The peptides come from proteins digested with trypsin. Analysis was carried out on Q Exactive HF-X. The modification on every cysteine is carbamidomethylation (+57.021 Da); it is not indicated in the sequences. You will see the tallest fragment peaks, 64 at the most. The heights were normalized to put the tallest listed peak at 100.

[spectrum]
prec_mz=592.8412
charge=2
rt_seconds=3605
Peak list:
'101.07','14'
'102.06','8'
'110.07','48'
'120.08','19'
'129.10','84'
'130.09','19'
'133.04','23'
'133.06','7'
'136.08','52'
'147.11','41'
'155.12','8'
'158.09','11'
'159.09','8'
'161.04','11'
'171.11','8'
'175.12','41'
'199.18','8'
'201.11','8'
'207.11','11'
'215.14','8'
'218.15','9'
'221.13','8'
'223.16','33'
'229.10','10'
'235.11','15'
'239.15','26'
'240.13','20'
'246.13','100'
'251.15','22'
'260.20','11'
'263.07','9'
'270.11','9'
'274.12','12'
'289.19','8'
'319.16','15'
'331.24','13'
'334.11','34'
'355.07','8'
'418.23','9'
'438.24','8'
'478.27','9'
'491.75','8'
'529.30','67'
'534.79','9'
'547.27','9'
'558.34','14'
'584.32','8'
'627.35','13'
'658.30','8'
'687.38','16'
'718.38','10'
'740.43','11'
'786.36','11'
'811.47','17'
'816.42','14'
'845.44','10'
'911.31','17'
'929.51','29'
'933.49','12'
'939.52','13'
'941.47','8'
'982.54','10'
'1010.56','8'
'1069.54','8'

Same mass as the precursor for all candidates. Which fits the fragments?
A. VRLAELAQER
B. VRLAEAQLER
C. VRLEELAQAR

Option C, VRLEELAQAR. Matched b and y ion counts: 4 for A, 4 for B and 10 for C.

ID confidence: 99%
Fragment annotation:
- 175.12: y1
- 558.34: y5
- 687.38: y6
- 816.42: y7
- 929.51: y8
- 627.35: b5
- 740.43: b6
- 811.47: b7
- 939.52: b8
- 1010.56: b9
- 158.09: y1-NH3
- 534.79: y9-NH3++
- 239.15: b2-NH3
- 584.32: precursor-NH3++
- 101.07: immonium Q
- 102.06: immonium E